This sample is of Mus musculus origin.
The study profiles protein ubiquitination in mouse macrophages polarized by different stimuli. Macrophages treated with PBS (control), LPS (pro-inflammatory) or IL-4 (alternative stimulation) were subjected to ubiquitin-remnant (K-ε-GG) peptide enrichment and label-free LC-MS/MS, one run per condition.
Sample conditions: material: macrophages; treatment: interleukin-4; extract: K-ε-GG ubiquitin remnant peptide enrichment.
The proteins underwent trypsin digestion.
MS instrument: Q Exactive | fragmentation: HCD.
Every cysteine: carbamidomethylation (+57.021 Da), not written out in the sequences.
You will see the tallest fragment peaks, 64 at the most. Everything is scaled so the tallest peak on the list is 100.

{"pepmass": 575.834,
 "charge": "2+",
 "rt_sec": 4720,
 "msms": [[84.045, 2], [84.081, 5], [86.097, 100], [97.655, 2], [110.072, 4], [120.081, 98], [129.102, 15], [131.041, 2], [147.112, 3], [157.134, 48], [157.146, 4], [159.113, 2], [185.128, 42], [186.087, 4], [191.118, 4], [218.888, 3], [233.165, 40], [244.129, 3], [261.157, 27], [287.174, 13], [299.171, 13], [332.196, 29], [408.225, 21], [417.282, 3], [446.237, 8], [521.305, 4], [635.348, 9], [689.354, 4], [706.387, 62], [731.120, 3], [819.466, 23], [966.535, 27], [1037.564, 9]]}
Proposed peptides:
  LAFIANLFNK: 99%
Modifications: none | Monoisotopic mass: 1149.6546 Da | Share of listed intensity explained: 87% | Protein match: Plastin-2 (Lcp1, Q61233) | Protein positions: 364-373 | Neutral mass: 1149.653 Da | Order not shown by the fragments: none
Assigned peaks: imm. L/I = 86.097 | imm. F = 120.081 | y6 = 706.387 | a2 = 157.134 | b2 = 185.128 | b3 = 332.196 | y2 = 261.157 | y8 = 966.535 | y7 = 819.466 | y3 = 408.225 | y1-18 = 129.102 | internal-IAN = 299.171 | y5 = 635.348 | y9 = 1037.564 | internal-FIAN = 446.237 | imm. K-17 = 84.081 | y4 = 521.305 | y6-17 = 689.354 | internal-AN = 186.087 | y2-17 = 244.129 | y1 = 147.112